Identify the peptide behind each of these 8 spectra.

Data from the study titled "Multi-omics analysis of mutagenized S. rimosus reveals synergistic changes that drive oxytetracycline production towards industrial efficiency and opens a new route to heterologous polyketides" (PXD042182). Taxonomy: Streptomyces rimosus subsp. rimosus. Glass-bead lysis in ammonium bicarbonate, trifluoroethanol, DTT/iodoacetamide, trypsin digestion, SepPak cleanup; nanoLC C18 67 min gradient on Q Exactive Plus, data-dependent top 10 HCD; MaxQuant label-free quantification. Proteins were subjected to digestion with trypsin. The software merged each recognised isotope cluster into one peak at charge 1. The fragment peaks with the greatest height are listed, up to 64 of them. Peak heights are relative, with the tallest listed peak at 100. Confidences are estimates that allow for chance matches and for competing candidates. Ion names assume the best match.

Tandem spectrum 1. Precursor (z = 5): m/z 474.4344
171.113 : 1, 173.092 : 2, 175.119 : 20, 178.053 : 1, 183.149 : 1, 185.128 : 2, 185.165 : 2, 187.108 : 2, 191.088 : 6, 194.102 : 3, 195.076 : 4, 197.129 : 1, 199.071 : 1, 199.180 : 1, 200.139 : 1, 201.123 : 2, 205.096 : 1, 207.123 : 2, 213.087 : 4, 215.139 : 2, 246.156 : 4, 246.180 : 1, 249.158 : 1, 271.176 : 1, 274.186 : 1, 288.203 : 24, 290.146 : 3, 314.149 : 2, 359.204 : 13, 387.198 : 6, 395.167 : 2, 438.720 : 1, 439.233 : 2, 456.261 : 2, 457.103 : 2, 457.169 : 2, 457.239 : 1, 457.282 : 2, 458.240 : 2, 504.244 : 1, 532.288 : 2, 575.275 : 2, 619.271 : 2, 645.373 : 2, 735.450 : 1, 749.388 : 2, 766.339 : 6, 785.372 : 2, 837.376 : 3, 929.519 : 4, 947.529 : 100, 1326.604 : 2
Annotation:
* 175.119 = y1 +R
* 290.146 = y2 +D
* 387.198 = y3 +P
* 194.102 = y3^2
* 458.240 = y4 +A
* 395.167 = b4
* 1326.604 = b12
Suggested sequence: ADAHPEFNHAVHIEATGLAPDR
Confidence in the match: 90%
Chemical formula: C103H154N32O33
Monoisotopic mass: 2367.1356 Da
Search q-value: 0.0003
From protein: Alkaline phosphatase D (phoD1, A0ABY3Z940)
Position in protein: 133-154
Species: Streptomyces rimosus

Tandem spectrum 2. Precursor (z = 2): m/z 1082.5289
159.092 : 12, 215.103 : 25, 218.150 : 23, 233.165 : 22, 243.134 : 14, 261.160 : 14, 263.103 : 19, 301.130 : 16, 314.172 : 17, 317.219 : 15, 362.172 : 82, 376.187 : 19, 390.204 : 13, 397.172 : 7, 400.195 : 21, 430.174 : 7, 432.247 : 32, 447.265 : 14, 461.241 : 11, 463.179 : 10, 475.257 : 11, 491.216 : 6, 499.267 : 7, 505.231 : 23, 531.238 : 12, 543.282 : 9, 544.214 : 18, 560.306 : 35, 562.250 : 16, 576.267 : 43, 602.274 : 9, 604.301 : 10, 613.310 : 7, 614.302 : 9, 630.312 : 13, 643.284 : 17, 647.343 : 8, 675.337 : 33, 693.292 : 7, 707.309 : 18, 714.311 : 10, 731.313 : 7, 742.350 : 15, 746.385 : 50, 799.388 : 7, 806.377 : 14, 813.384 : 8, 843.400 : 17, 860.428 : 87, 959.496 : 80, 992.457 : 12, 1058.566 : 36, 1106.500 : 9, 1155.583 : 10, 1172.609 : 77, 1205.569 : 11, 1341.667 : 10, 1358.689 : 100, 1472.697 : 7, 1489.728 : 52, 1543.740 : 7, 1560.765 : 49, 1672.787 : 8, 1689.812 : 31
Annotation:
* 218.150 = y2 +AK
* 317.219 = y3 +V
* 432.247 = y4 +D
* 560.306 = y5 +Q
* 746.385 = y6 +W
* 860.428 = y7 +N
* 959.496 = y8 +V
* 1058.566 = y9 +V
* 1172.609 = y10 +N
* 1358.689 = y11 +W
* 1489.728 = y12 +M
* 1560.765 = y13 +A
* 1689.812 = y14 +E
* 215.103 = b2 +VD
* 362.172 = b3 +F
* 475.257 = b4 +I
* 604.301 = b5 +E
* 675.337 = b6 +A
* 806.377 = b7 +M
* 992.457 = b8 +W
* 1106.500 = b9 +N
* 1205.569 = b10 +V
* 543.282 = y5-17
* 843.400 = y7-17
* 1155.583 = y10-17
* 1341.667 = y11-17
* 1472.697 = y12-17
* 1543.740 = y13-17
* 1672.787 = y14-17
* 647.343 = a6
* 233.165 = internal FI-28
* 243.134 = internal IE
* 261.160 = internal FI
* 263.103 = internal DF
* 301.130 = internal WN
* 314.172 = internal IEA
* 376.187 = internal DFI
* 390.204 = internal FIE
* 430.174 = internal WQD
* 461.241 = internal FIEA
* 499.267 = internal WNVV
* 505.231 = internal DFIE
* 531.238 = internal MWNV
* 544.214 = internal NWQD
* 159.092 = immonium W
Suggested sequence: VDFIEAMWNVVNWQDVAK
Confidence in the match: 99%
Chemical formula: C100H146N24O28S
Monoisotopic mass: 2163.0459 Da
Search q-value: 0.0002
From protein: Superoxide dismutase (sodF1, A0ABY3Z643)
Position in protein: 180-197
Species: Streptomyces rimosus

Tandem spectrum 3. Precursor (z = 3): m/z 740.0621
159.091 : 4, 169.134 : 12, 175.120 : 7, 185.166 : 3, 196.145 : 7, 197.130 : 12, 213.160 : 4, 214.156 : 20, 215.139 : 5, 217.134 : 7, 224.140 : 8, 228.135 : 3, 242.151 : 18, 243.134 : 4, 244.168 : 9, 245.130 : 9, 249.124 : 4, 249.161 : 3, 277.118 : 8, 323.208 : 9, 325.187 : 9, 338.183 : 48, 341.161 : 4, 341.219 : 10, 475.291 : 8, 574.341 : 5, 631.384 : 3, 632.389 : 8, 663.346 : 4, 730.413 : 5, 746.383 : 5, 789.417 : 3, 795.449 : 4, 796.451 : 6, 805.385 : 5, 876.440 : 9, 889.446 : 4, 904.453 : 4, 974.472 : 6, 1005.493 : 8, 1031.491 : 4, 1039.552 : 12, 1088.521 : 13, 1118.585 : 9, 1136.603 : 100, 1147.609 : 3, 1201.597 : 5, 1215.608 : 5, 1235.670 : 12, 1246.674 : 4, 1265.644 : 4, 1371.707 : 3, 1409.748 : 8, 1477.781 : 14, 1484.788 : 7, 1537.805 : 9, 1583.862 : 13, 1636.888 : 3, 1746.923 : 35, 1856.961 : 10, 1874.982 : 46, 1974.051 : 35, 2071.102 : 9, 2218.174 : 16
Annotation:
* 175.120 = y1 +R
* 338.183 = y2 +Y
* 663.346 = y5 +LPD
* 889.446 = y7 +PE
* 1215.608 = y10 +PQT
* 1371.707 = y11 +R
* 1484.788 = y12 +I
* 1583.862 = y13 +V
* 1746.923 = y14 +Y
* 1874.982 = y15 +Q
* 1974.051 = y16 +V
* 2071.102 = y17 +P
* 245.130 = b2 +FP
* 1856.961 = y15-18
* 217.134 = a2
* 2218.174 = precursor
* 325.187 = internal PVQ
Suggested sequence: FPVQYVIRPQTPELPDYR
Confidence in the match: 99%
Chemical formula: C104H156N26O28
Monoisotopic mass: 2217.1582 Da
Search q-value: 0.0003
From protein: sulfate adenylyltransferase (cysNC, A0ABY3YWD7)
Position in protein: 235-252
Species: Streptomyces rimosus

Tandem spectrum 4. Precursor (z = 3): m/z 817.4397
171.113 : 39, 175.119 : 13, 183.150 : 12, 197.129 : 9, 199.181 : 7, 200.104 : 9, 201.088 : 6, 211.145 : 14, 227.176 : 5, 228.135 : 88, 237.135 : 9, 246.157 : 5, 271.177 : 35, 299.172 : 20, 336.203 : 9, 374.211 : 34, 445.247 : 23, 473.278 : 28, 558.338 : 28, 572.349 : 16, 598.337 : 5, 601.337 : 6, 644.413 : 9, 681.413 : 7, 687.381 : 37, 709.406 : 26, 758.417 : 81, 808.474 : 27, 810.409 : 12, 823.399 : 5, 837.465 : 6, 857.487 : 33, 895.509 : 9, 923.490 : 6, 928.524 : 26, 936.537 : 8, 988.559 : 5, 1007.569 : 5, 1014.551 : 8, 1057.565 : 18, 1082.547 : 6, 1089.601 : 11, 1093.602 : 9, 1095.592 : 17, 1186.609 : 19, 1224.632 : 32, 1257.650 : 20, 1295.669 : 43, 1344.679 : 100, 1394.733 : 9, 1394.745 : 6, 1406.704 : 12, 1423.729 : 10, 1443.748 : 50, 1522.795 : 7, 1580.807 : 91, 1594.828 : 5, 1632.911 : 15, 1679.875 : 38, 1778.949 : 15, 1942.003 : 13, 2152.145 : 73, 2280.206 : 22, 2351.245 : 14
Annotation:
* 175.119 = y1 +R
* 246.157 = y2 +A
* 558.338 = y5 +LAQ
* 687.381 = y6 +E
* 758.417 = y7 +A
* 857.487 = y8 +V
* 928.524 = y9 +A
* 1057.565 = y10 +E
* 1186.609 = y11 +E
* 1257.650 = y12 +A
* 1344.679 = y13 +S
* 1443.748 = y14 +V
* 1580.807 = y15 +H
* 1679.875 = y16 +V
* 1778.949 = y17 +V
* 1942.003 = y18 +Y
* 2152.145 = y20 +PL
* 2280.206 = y22 +GA
* 2351.245 = y23 +A
* 171.113 = b2 +VA
* 228.135 = b3 +G
* 299.172 = b4 +A
* 1007.569 = b10
* 1522.795 = b15
* 271.177 = a4
* 183.150 = internal PL-28
* 200.104 = internal AQ
* 201.088 = internal AE
* 211.145 = internal PL
* 237.135 = internal VH
* 336.203 = internal VVH
* 374.211 = internal PLY
* 445.247 = internal APLY
* 473.278 = internal PLYV
* 572.349 = internal PLYVV
* 709.406 = internal PLYVVH
Suggested sequence: VAGAPLYVVHVSAEEAVAELAQAR
Confidence in the match: 99%
Chemical formula: C109H176N30O34
Monoisotopic mass: 2449.2965 Da
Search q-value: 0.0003
From protein: D-hydantoinase (SRIMR7_07385, A0ABY3Z0B3)
Position in protein: 237-260
Species: Streptomyces rimosus

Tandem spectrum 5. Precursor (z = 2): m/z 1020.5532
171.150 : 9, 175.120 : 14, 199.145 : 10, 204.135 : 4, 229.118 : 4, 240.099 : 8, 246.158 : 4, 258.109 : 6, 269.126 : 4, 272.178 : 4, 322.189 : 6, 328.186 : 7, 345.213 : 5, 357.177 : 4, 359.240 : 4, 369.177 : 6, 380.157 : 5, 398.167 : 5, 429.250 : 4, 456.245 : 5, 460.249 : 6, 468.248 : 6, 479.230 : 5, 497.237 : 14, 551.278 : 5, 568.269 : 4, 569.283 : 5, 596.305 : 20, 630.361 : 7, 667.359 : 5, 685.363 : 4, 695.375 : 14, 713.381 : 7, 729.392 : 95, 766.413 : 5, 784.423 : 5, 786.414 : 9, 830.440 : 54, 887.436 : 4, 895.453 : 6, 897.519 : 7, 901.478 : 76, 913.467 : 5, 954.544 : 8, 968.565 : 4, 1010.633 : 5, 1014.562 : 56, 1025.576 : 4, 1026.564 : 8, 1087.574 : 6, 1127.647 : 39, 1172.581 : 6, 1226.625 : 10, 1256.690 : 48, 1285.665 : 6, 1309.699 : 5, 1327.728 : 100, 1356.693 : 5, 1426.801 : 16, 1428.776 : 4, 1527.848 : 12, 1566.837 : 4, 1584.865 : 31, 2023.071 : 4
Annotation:
* 175.120 = y1 +R
* 246.158 = y2 +A
* 359.240 = y3 +L
* 729.392 = y7
* 830.440 = y8 +T
* 901.478 = y9 +A
* 1014.562 = y10 +L
* 1127.647 = y11 +L
* 1256.690 = y12 +E
* 1327.728 = y13 +A
* 1426.801 = y14 +V
* 1527.848 = y15 +T
* 1584.865 = y16 +G
* 199.145 = b2 +VV
* 328.186 = b3 +E
* 456.245 = b4 +Q
* 713.381 = b7 +GTV
* 784.423 = b8 +A
* 913.467 = b9 +E
* 596.305 = b6-18
* 695.375 = b7-18
* 766.413 = b8-18
* 895.453 = b9-18
* 171.150 = a2
* 229.118 = internal VE
* 240.099 = internal EQ-18
* 258.109 = internal EQ
* 357.177 = internal VEQ
Suggested sequence: VVEQGTVAELLATPGSELAR
Confidence in the match: 99%
Chemical formula: C88H150N24O31
Monoisotopic mass: 2039.0899 Da
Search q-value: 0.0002
From protein: Methionine import ATP-binding protein MetN (metN, A0ABY3ZA22)
Position in protein: 225-244
Species: Streptomyces rimosus

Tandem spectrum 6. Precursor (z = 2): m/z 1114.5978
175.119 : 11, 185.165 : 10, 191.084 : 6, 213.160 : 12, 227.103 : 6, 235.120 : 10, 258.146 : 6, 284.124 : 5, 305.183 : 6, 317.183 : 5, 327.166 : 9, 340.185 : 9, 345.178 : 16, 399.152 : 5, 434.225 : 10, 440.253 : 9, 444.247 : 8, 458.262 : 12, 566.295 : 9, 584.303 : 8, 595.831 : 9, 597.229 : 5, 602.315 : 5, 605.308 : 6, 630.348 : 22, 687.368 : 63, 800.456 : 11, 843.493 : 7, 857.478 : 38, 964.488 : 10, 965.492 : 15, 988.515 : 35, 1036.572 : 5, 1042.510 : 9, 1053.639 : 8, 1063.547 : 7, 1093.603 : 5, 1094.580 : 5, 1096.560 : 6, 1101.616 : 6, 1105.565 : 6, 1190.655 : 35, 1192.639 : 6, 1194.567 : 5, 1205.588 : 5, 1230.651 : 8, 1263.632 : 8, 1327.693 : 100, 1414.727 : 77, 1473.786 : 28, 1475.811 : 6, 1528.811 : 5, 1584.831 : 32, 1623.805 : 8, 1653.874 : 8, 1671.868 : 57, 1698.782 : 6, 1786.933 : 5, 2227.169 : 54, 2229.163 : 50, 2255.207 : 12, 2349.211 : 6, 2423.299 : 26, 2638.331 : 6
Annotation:
* 305.183 = y3 +ASK
* 434.225 = y4 +E
* 630.348 = y6 +PV
* 687.368 = y7 +G
* 800.456 = y8 +L
* 857.478 = y9 +G
* 988.515 = y10 +M
* 1230.651 = y12 +EI
* 1327.693 = y13 +P
* 1414.727 = y14 +S
* 1584.831 = y16 +GL
* 1671.868 = y17 +S
* 213.160 = b2 +IV
* 458.262 = b5 +STG
* 440.253 = b5-18
* 185.165 = a2
* 227.103 = internal PE
* 258.146 = internal TGV
* 340.185 = internal PEI
* 345.178 = internal VSTG
Suggested sequence: IVSTGVSGLSPEIMGLGPVEASK
Confidence in the match: 99%
Chemical formula: C97H166N24O33S
Monoisotopic mass: 2227.1770 Da
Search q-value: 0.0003
From protein: 3-ketoacyl-CoA thiolase (fadA2, A0ABY3Z6I8)
Position in protein: 288-310
Species: Streptomyces rimosus

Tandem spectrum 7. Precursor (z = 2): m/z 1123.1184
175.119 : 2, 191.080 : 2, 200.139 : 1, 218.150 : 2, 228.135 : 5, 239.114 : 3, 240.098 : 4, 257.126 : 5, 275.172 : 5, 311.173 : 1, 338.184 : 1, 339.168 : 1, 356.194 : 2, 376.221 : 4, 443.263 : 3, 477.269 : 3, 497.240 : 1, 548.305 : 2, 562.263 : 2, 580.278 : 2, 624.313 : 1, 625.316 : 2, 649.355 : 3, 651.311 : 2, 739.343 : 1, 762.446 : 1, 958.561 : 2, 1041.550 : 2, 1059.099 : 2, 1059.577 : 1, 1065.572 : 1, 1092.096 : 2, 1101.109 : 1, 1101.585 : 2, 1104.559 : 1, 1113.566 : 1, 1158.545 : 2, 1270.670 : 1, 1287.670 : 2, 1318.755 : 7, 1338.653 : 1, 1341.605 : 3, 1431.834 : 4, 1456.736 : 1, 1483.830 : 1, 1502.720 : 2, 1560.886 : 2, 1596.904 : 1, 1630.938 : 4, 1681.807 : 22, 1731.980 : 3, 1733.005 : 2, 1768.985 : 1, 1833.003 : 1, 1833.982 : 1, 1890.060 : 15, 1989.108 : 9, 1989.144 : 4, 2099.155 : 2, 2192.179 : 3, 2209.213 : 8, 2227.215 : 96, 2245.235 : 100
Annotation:
* 218.150 = y2 +AK
* 275.172 = y3 +G
* 376.221 = y4 +T
* 477.269 = y5 +T
* 548.305 = y6 +A
* 649.355 = y7 +T
* 762.446 = y8 +L
* 958.561 = y10 +PV
* 1318.755 = y13 +GFR
* 1431.834 = y14 +L
* 1630.938 = y16 +AQ
* 1731.980 = y17 +T
* 1833.003 = y18 +T
* 1890.060 = y19 +G
* 1989.108 = y20 +V
* 1059.099 = y21^2 +Q
* 257.126 = b2 +QQ
* 356.194 = b3 +V
* 1287.670 = b12
* 1483.830 = b14 +PV
* 1596.904 = b15 +L
* 1768.985 = b17 +TA
* 2099.155 = b21
* 200.139 = y2-18
* 239.114 = b2-18
* 240.098 = b2-17
* 338.184 = b3-18
* 339.168 = b3-17
* 497.240 = b5-17
* 1113.566 = b11-18
* 1270.670 = b12-17
* 1041.550 = b21-17^2
* 2245.235 = precursor
Suggested sequence: QQVGTTAQLGFRPVLTATTGAK
Confidence in the match: 99%
Chemical formula: C98H165N29O31
Monoisotopic mass: 2244.2226 Da
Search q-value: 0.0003
From protein: Protein translocase subunit SecD (secD, A0ABY3ZA68)
Position in protein: 118-139
Species: Streptomyces rimosus

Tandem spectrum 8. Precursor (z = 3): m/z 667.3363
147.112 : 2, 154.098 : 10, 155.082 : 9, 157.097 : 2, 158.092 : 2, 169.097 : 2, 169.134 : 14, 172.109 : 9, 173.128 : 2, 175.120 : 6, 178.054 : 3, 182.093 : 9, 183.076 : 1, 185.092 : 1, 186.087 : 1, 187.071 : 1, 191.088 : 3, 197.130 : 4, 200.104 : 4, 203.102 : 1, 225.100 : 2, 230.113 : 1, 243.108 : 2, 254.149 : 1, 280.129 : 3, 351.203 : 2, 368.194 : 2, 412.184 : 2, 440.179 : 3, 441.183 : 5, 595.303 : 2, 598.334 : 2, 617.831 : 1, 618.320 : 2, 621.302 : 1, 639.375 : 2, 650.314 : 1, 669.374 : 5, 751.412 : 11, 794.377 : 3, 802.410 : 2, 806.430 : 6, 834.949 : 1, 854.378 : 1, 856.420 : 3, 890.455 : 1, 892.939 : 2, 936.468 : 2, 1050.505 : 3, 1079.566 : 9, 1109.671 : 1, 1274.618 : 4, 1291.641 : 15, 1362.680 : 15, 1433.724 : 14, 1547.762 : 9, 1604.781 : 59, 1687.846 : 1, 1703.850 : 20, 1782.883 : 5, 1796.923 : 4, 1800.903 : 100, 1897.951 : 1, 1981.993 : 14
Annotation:
* 175.120 = y1 +R
* 751.412 = y7
* 1079.566 = y10 +RGD
* 1291.641 = y12 +PD
* 1362.680 = y13 +A
* 1433.724 = y14 +A
* 1547.762 = y15 +N
* 1604.781 = y16 +G
* 1703.850 = y17 +V
* 1800.903 = y18 +P
* 936.468 = y19^2 +A
* 200.104 = b2 +QA
* 158.092 = y1-17
* 1274.618 = y12-17
* 794.377 = y16-17^2
* 1782.883 = y18-18
* 182.093 = b2-18
* 183.076 = b2-17
* 280.129 = b3-17
* 621.302 = b7-17
* 172.109 = a2
* 157.097 = internal VG
* 169.097 = internal AP
* 169.134 = internal PV-28
* 186.087 = internal NA
* 197.130 = internal PV
* 243.108 = internal GNA
* 254.149 = internal PVG
* 368.194 = internal PVGN
Suggested sequence: QAPVGNAAPDRGDGYGVSLR
Confidence in the match: 99%
Chemical formula: C84H134N28O29
Monoisotopic mass: 1998.9872 Da
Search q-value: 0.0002
From protein: Acyl-homoserine lactone acylase QuiP (quiP, A0ABY3Z5H8)
Position in protein: 491-510
Species: Streptomyces rimosus